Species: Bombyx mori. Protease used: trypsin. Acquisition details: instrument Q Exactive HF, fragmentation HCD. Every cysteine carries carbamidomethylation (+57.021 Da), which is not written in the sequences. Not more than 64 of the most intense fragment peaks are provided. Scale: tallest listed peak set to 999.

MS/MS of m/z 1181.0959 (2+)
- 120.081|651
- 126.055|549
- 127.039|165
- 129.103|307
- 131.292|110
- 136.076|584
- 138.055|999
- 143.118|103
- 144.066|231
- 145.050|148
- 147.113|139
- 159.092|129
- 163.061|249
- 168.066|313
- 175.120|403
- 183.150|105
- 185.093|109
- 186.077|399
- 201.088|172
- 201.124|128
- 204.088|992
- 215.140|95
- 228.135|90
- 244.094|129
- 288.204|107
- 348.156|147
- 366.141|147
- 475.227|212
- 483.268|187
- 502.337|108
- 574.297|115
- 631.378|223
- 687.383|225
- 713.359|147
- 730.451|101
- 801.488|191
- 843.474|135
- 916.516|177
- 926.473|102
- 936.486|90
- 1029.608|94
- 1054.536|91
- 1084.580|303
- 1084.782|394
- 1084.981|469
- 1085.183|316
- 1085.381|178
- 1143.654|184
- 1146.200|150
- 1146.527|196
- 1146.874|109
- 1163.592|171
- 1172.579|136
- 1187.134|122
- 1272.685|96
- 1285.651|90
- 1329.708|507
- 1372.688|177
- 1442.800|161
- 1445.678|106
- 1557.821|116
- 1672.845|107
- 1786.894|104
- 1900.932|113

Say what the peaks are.
y1 +R (175.120), y2 +I (288.204), y4 +TL (502.337), y5 +E (631.378), y6 +V (730.451), y7 +A (801.488), y8 +D (916.516), y9 +L (1029.608), y10 +N (1143.654), y11 +E (1272.685), y12 +G (1329.708), y13 +L (1442.800), y14 +D (1557.821), y15 +D (1672.845), y16 +N (1786.894), y17 +N (1900.932), b2 +EA (201.088), b3 +F (348.156), b13 (1445.678), precursor-NH3^2 (1172.579), immonium F (120.081)

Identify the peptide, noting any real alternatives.
EAFLNNDDLGENLDAVETLIR (prob. 99%)

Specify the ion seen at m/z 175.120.
Assignment for m/z 175.120: y1, i.e. the last residue (R), charge 1+.